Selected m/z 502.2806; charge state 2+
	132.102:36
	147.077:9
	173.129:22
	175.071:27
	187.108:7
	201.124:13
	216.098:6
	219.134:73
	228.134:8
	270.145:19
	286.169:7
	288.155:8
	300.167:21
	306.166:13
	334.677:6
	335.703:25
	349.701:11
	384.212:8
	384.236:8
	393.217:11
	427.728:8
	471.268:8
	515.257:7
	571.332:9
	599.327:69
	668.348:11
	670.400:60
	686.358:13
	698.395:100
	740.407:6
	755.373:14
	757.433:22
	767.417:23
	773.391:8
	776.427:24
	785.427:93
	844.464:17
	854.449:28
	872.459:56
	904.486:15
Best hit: VQRSQVSSI
Estimated confidence: 99%
Modified residues: none
Elemental formula: C41H74N14O15
Monoisotopic mass: 1002.5458 Da
Intensity explained: 85%
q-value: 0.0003
Neutral mass: 1002.547 Da
Fragment matches:
132.102	y1
219.134	y2
306.166	y3
776.427	y7
904.486	y8
228.134	b2
384.236	b3
471.268	b4
599.327	b5
300.167	b5^2+
698.395	b6
349.701	b6^2+
785.427	b7
393.217	b7^2+
872.459	b8
201.124	y2-18
288.155	y3-18
767.417	b7-18
384.212	b7-18^2+
854.449	b8-18
427.728	b8-18^2+
571.332	a5
670.400	a6
757.433	a7
844.464	a8
147.077	int(SS-28)
175.071	int(SS)
187.108	int(VS)
216.098	int(SQ)

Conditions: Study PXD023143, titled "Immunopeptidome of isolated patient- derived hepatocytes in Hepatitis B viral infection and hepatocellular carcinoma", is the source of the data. Taxon: Homo sapiens. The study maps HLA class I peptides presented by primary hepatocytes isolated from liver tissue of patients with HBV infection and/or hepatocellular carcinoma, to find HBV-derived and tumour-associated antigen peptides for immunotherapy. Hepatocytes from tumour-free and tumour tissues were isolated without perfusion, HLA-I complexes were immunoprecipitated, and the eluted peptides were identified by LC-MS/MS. Sample details: extract: HLA-I bound peptides (immunoprecipitation). Data were acquired on peptides that had not been treated with a protease. These are HCD spectra acquired on Orbitrap Fusion Lumos.